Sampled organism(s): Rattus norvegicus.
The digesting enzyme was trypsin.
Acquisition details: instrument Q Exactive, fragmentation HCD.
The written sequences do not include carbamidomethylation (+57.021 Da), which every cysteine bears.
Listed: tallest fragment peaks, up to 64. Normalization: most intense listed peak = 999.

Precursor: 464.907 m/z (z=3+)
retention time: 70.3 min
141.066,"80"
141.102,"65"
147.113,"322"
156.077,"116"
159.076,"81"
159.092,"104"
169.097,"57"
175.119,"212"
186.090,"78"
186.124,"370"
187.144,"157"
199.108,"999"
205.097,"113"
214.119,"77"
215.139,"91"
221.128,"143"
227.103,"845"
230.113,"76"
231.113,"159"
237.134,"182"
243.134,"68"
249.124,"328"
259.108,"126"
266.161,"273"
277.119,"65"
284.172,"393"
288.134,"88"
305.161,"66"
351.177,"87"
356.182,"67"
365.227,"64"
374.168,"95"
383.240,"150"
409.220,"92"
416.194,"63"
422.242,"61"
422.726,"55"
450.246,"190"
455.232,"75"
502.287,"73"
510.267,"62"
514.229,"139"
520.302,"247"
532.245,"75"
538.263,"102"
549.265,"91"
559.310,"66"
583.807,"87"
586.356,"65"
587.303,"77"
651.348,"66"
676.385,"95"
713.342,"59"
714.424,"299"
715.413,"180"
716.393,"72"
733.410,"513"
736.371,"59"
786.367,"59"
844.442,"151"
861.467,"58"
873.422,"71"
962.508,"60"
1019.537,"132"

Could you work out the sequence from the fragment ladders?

The precursor, m/z 464.907 with charge state 3+, has neutral mass 1391.699 Da.

y series from the C-terminal end, starting value H2O + H+ (19.018):
y1 147.113: +128.095 = K
y2 284.172: +137.059 = H
y3 383.240: +99.068 = V
y4 520.302: +137.062 = H
y 676.385: +156.083 = maybe R, or G + V; order not shown
y 733.410: +57.025 = G
y 861.467: +128.057 = Q
y 962.508: +101.041 = T
y 1019.537: +57.029 = G
Last y ion to whole peptide (MH+): 373.17 = a stretch of undetermined residues

Stepping through the b ions from the N-terminus, beginning from a proton (1.007):
b2 227.103: +226.096 = maybe E + P; order not shown
b3 374.168: +147.065 = F
b5 532.245: +158.077 = maybe A + S, or G + T; order not shown
b 873.422: +341.177 = a stretch of undetermined residues

What the steps support is (226.096 Da)FGTQG(156.083 Da)HVHK; they leave the rest open.

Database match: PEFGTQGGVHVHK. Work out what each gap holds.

PE weighs 226.095, for the gap of 226.096.
GV weighs 156.090, for the gap of 156.083.
The whole peptide comes to 1391.695 Da, against 1391.699 measured.

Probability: 0.99
Fragment matches: 147.113 y1 | 284.172 y2 | 383.240 y3 | 520.302 y4 | 676.385 y6 | 733.410 y7 | 861.467 y8 | 962.508 y9 | 1019.537 y10 | 510.267 y10++ | 583.807 y11++ | 227.103 b2 | 374.168 b3 | 532.245 b5 | 873.422 b9 | 266.161 y2-H2O | 365.227 y3-H2O | 502.287 y4-H2O | 716.393 y7-NH3 | 844.442 y8-NH3 | 422.726 y8-NH3++ | 514.229 b5-H2O | 199.108 a2 | 141.066 int GT-H2O | 159.076 int GT | 205.097 int FG | 214.119 int GGV | 230.113 int TQ | 237.134 int VH | 249.124 int EF-CO | 259.108 int EF-H2O | 277.119 int EF | 351.177 int GGVH